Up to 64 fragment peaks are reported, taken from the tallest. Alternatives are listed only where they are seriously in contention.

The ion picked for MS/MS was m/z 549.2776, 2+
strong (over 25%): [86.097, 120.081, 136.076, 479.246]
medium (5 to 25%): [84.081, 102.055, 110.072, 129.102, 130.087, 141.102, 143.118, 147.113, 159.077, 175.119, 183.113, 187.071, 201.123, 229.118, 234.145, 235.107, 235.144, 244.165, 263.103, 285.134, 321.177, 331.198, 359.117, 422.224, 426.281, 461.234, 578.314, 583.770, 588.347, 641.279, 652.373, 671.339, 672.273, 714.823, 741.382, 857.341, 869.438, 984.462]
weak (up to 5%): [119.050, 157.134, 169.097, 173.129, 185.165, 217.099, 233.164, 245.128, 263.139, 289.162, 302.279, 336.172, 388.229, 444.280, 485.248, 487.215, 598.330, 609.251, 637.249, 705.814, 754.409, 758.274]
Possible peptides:
- GEGIYVGTSSK (firm)
Molecular formula: C47H76N12O18
Theoretical neutral mass: 1096.5401 Da
Bonds covered: 8 of 10
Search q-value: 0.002
Source protein: NosD copper-binding protein (Esi_0395_0016, D7G073)
Location: 230-240
Peptide ends: one end was not made by the enzyme
Ions assigned: 84.081 = imm(K-NH3), 86.097 = imm(L/I), 102.055 = imm(E), 129.102 = y1-H2O, 130.087 = y1-NH3, 136.076 = imm(Y), 147.113 = y1, 159.077 = a2, 187.071 = b2, 234.145 = y2, 235.144 = internal YV-CO, 263.139 = internal YV, 321.177 = y3, 422.224 = y4, 461.234 = y5-H2O, 479.246 = y5, 578.314 = y6, 741.382 = y7

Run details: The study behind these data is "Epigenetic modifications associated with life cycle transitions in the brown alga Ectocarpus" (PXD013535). Source organism: Ectocarpus siliculosus. The sample: strain: Ec32; material: histones from isolated nuclei; extract: acid-extracted histones, SDS-PAGE gel band, protease digest. The enzyme used for digestion was trypsin. Run on Q Exactive HF-X, fragmented with HCD.